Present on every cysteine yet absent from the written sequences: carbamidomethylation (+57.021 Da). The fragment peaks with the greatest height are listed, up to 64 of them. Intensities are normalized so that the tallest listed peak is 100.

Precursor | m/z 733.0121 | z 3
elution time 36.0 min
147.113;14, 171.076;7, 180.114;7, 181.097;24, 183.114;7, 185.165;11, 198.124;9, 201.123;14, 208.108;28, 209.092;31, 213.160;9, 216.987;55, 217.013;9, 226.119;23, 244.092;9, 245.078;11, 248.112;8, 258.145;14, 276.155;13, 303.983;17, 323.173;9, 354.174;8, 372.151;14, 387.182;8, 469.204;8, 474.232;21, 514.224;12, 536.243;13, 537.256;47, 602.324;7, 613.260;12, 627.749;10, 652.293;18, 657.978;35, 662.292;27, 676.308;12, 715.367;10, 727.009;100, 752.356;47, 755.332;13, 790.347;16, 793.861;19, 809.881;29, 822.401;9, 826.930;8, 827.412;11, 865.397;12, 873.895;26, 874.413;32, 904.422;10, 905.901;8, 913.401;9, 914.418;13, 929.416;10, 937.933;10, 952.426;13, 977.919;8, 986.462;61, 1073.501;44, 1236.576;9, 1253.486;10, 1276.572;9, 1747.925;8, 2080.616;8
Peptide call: QPPQQDARPAEQSLDMEEK (99%)
Modified residues: none
Formula: C90H145N27O35S
Mass error: +1.3 ppm
Bond coverage: 9 of 18
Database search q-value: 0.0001
Organism: Bos taurus
Measured neutral mass: 2196.014 Da
Order not shown by the fragments: Q1-P2, A7-R8, P9-D15, M16-E17
Explained peaks: 147.113 (y1) | 183.114 (internal SL-H2O) | 198.124 (a2) | 201.123 (internal SL) | 208.108 (b2-H2O) | 209.092 (b2-NH3) | 226.119 (b2) | 244.092 (internal QD) | 258.145 (y2-H2O) | 276.155 (y2) | 323.173 (b3) | 372.151 (internal QQD) | 387.182 (y3-H2O) | 469.204 (internal PQQD) | 536.243 (y4) | 657.978 (y17 3+) | 676.308 (b6-H2O) | 727.009 (p-H2O 3+) | 752.356 (y13 2+) | 809.881 (y14 2+) | 822.401 (b15-H2O 2+) | 865.397 (y15-NH3 2+) | 873.895 (y15 2+) | 904.422 (b8-NH3) | 929.416 (y16-NH3 2+) | 937.933 (y16 2+) | 952.426 (b17-H2O 2+) | 986.462 (y17 2+) | 1276.572 (y11)

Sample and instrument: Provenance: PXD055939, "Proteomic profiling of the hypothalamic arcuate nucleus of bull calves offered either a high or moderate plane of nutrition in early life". Organism: Bos taurus. Sample details: material: hypothalamic arcuate nucleus. The protease here was trypsin. Fragmentation: HCD; instrument: Q Exactive HF.